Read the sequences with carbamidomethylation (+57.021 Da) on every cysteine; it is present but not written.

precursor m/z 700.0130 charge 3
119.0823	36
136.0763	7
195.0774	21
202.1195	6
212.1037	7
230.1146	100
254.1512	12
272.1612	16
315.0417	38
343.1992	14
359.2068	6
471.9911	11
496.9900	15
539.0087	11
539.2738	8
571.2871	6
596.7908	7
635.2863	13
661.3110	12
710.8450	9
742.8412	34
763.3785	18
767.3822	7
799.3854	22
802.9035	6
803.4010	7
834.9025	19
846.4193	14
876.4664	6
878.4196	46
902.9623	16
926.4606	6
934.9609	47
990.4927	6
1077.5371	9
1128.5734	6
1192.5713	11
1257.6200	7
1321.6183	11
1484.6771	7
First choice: TQLSALYEDSNIKEM[Oxidation]SPR - 99%
PTMs: oxidation on M15 | Molecular formula: C88H144N24O33S | Theoretical neutral mass: 2097.0048 Da | Intensity explained: 78% | Taxon: Homo sapiens | Measured neutral mass: 2097.017 Da
Peak identities: 136.0763 = Y immonium | 202.1195 = a2 | 212.1037 = b2-H2O | 230.1146 = b2 | 254.1512 = internal LSA-H2O | 272.1612 = internal LSA | 343.1992 = b3 | 359.2068 = y3 | 539.2738 = y9 2+ | 571.2871 = y5-CH4SO | 596.7908 = y10 2+ | 635.2863 = y5 | 661.3110 = y11 2+ | 710.8450 = y12-CH4SO 2+ | 742.8412 = y12 2+ | 763.3785 = y6 | 767.3822 = y13-CH4SO 2+ | 799.3854 = y13 2+ | 802.9035 = y14-CH4SO 2+ | 803.4010 = y14-CH4SO 2+ 13C | 834.9025 = y14 2+ | 846.4193 = y15-CH4SO 2+ | 876.4664 = y7 | 878.4196 = y15 2+ | 902.9623 = y16-CH4SO 2+ | 934.9609 = y16 2+ | 1077.5371 = y9 | 1128.5734 = y10-CH4SO | 1192.5713 = y10 | 1257.6200 = y11-CH4SO | 1321.6183 = y11 | 1484.6771 = y12

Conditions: Sample species: Homo sapiens. The peptides come from proteins digested with trypsin. Note that fragmentation was by HCD.